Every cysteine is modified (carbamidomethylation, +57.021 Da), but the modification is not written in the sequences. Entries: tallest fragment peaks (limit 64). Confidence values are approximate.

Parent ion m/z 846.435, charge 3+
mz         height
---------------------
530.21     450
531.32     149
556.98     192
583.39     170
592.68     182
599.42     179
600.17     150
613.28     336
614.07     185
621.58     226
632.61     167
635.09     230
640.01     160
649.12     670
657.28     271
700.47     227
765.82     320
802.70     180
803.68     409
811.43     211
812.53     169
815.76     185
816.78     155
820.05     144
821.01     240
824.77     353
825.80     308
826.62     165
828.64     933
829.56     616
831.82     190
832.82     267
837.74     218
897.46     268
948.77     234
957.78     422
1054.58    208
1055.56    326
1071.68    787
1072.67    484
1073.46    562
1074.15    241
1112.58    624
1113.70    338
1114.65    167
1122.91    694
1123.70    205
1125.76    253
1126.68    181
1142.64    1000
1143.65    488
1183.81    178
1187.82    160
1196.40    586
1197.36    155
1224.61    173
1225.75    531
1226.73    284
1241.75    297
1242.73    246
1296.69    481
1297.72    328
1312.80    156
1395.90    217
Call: LEYRGYDSAGIAVANEQGIHVFK
Match confidence: confident, 99%
Competing matches: none close
Modifications: none | Monoisotopic mass: 2536.2710 Da | Matched intensity: 67% | Cleavages seen: 14 of 22 | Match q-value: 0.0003 | Species: Bacillus subtilis | Order not fixed by the main ion series: L1-E2, Y3-D7, S8-A9, G18-H20
Identified fragments:
  556.98 b10++
  613.28 b11++
  621.58 y11++
  640.01 b12-H2O++
  649.12 b12++
  657.28 y12++
  700.47 y6
  765.82 y21+++
  821.01 y16++
  828.64 y7
  829.56 y7 13C
  897.46 b7
  957.78 y8
  1054.58 y9-NH3
  1055.56 b9
  1071.68 y9
  1072.67 y9 13C
  1073.46 b20++
  1112.58 b10
  1113.70 b10 13C
  1122.91 b21++
  1142.64 y10
  1143.65 y10 13C
  1196.40 b22++
  1225.75 b11
  1226.73 b11 13C
  1241.75 y11
  1242.73 y11 13C
  1296.69 b12
  1297.72 b12 13C
  1312.80 y12
  1395.90 b13

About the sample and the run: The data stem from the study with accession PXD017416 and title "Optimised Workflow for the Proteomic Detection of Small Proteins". Taxon: Bacillus subtilis subsp. subtilis str. 168. Sample conditions: strain: 168 trp+; material: cells; extract: Lys-C digest; method: LTQ Orbitrap Elite, CID. MS/MS fragmentation: CID. Expect fragment mass errors of up to 0.5 m/z.